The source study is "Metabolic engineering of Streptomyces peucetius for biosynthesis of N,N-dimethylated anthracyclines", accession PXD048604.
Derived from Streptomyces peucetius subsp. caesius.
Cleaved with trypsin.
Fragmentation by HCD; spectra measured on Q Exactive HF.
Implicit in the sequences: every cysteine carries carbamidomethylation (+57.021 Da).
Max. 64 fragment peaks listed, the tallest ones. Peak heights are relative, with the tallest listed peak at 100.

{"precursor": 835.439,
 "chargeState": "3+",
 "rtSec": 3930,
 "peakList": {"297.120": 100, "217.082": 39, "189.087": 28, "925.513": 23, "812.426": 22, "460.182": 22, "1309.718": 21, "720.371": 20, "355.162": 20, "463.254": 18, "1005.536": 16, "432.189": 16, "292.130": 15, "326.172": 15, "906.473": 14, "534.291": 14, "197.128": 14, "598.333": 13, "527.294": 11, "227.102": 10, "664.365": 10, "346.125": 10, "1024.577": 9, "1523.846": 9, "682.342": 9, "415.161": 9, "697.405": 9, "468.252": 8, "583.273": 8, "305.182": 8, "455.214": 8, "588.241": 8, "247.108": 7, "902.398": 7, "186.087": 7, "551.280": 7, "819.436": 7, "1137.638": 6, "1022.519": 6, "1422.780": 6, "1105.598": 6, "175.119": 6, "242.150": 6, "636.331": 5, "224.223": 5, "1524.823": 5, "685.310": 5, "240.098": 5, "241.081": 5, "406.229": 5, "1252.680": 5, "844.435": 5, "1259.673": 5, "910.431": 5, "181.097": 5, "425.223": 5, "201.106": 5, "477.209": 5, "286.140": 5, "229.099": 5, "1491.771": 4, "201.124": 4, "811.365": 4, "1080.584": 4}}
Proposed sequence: SEEPAPEQLTIGDLVIDVAGHSVK (99%)
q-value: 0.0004 | Protein: DNA-binding response regulator MtrA (mtrA, A0ABY6I871) | Position in protein: 120-143 | Protein's organism: Streptomyces peucetius | Neutral mass: 2503.295 Da
Peak labels: 189.087: a2; 217.082: b2; 286.140: IGD internal; 346.125: b3; 355.162: PEQ internal; 463.254: y9^2; 527.294: y5; 598.333: y6; 697.405: y7; 812.426: y8; 925.513: y9; 1024.577: y10; 1252.680: y12; 1309.718: y13; 1422.780: y14; 1523.846: y15